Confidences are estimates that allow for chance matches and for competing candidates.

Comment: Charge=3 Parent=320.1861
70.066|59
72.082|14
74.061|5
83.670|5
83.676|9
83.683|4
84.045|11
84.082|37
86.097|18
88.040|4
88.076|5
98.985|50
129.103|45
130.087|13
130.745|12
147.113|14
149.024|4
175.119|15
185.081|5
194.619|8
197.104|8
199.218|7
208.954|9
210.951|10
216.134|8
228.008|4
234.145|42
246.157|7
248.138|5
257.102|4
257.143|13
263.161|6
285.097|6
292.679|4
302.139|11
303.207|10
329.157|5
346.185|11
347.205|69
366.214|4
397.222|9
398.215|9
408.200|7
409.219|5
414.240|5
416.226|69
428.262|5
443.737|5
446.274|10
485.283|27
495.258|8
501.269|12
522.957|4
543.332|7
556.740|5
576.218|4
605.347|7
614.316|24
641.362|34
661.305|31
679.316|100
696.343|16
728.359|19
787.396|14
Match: ARTSPVTAR, 99%
Theoretical neutral mass: 957.5356 Da; Error: +0.9 ppm; Bond coverage: 5 of 8; Taxon: Homo sapiens; Order not fixed by the main ion series: A1-S4
Marked peaks: 175.119 = y1 | 246.157 = y2 | 347.205 = y3 | 446.274 = y4 | 543.332 = y5 | 416.226 = b4 | 257.143 = b5++ | 428.262 = y4-H2O | 263.161 = y5-H2O++ | 398.215 = b4-H2O | 248.138 = b5-H2O++ | 70.066 = imm(P) | 72.082 = imm(V) | 74.061 = imm(T)

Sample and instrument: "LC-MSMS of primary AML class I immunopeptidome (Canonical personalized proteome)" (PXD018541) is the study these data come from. Species of origin: Homo sapiens. Experimental condition: material: xenograft tumor from NSG mouse; clinical group: acute myeloid leukemia; extract: MHC class I peptides. Digestion enzyme: none used. The spectra were recorded on Q Exactive HF.